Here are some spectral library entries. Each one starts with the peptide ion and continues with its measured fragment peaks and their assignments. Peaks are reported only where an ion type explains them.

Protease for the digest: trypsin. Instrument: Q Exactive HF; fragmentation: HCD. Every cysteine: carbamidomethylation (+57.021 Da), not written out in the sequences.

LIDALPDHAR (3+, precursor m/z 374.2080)
110.072 852 imm. H
158.092 127 y1-NH3
175.119 963 y1
199.181 818 a2
227.176 99 b2
246.156 354 y2
298.151 535 y5²⁺
300.156 201 int. IDA
383.215 654 y3
498.239 182 y4
595.295 999 y5
Confidence in the match: 0.99

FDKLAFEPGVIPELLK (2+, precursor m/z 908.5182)
120.081 216 imm. F
129.103 957 y1-H2O
130.087 139 y1-NH3
147.113 229 y1
185.129 87 int. LA
227.102 214 int. EP
235.108 55 a2
244.130 160 int. DK
254.150 157 int. PGV
260.197 193 y2
263.104 64 b2
340.187 321 int. IPE
367.236 145 int. PGVI
373.187 100 b3-H2O
373.280 106 y3
391.198 149 b3
453.271 187 int. IPEL
486.271 277 b4-H2O
504.282 373 b4
575.323 209 b5
593.333 71 int. PGVIPE
599.377 999 y5
722.388 80 b6
851.430 111 b7
965.605 500 y9
1094.643 72 y10
1241.708 97 y11
1312.741 101 y12
Confidence in the match: 0.99

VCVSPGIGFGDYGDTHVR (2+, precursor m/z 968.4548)
133.044 48 imm. C(cam)
155.082 222 int. PG
157.098 48 int. SP-CO
175.119 168 y1
185.093 40 int. SP
187.109 104 int. VS
228.135 42 int. GIG
232.112 220 a2
242.115 119 int. SPG
260.107 999 b2
268.166 425 int. PGI
274.189 58 y2
325.186 76 int. PGIG
329.129 110 int. CVS-H2O
347.139 221 int. CVS
355.199 62 int. SPGI
359.175 304 b3
411.248 60 y3
428.198 92 b4-H2O
446.200 129 b4
512.295 438 y4
600.284 41 b6
612.275 46 y11²⁺
627.325 51 y5
684.343 108 y6
713.364 43 b7
736.854 75 y14-H2O²⁺
745.858 523 y14²⁺
789.371 46 y15²⁺
789.874 57 y15²⁺ iso1
847.410 408 y7
962.443 76 y8
1019.457 310 y9
1166.523 167 y10
1223.548 652 y11
1336.628 74 y12
1393.649 115 y13
1490.713 324 y14
1577.753 112 y15
1676.790 41 y16
Confidence in the match: 0.99

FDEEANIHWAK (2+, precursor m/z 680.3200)
102.055 100 imm. E
110.072 375 imm. H
120.081 999 imm. F
129.103 215 y1-H2O
130.087 155 y1-NH3
147.113 225 y1
186.088 105 int. AN
218.151 167 y2
235.108 323 a2
245.076 149 int. DE
259.093 49 int. EE
263.103 461 b2
296.152 51 int. HW-CO
324.146 202 int. HW
374.120 89 int. DEE
392.145 155 b3
404.230 277 y3
436.231 83 int. ANIH
541.289 285 y4
654.372 76 y5
768.418 122 y6
839.454 215 y7
968.498 114 y8
1097.542 96 y9
1212.566 76 y10
Confidence in the match: 0.99

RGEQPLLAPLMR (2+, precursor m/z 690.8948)
101.072 603 imm. Q
104.054 227 imm. M
157.109 112 y1-H2O
158.093 116 y1-NH3
175.119 840 y1
289.134 188 y2-NH3
343.173 125 b3
499.270 197 y4-NH3
575.318 283 y10-H2O²⁺
682.381 999 parent-NH3²⁺
794.441 136 b7
865.495 406 b8
910.558 166 y8
1224.673 152 y11
Confidence in the match: 0.99